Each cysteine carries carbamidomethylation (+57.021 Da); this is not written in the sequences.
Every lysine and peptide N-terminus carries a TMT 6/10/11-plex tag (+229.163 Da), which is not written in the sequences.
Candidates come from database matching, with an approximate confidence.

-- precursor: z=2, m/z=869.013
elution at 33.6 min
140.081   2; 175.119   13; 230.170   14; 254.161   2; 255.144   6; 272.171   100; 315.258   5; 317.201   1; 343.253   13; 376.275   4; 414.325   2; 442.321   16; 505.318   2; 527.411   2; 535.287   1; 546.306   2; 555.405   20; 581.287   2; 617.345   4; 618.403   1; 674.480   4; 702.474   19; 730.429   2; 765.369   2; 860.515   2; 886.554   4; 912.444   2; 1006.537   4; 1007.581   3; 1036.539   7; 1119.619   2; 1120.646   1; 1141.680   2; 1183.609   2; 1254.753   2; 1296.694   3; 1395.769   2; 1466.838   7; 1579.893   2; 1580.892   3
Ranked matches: {"STQAIFEILEK": "fairly confident, 90%"}
Modified residues: only the fixed ones
Calculated monoisotopic mass: 1736.0126 Da
Bonds covered: 9 of 10
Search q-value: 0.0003
Precursor neutral mass: 1736.011 Da
Labelled peaks: 376.275 = y1 | 505.318 = y2 | 618.403 = y3 | 860.515 = y5 | 1007.581 = y6 | 317.201 = b1 | 546.306 = b3 | 617.345 = b4 | 730.429 = b5 | 1006.537 = b7 | 1119.619 = b8 | 230.170 = cleaved tag

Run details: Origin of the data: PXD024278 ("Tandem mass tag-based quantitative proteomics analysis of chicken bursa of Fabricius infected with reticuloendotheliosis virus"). This sample is of Gallus gallus origin. The sample: strain: specific-pathogen-free chicken; material: bursa of Fabricius; fraction: 5. enzyme=trypsin. The instrument in this experiment was Q Exactive Plus; ions were fragmented by HCD.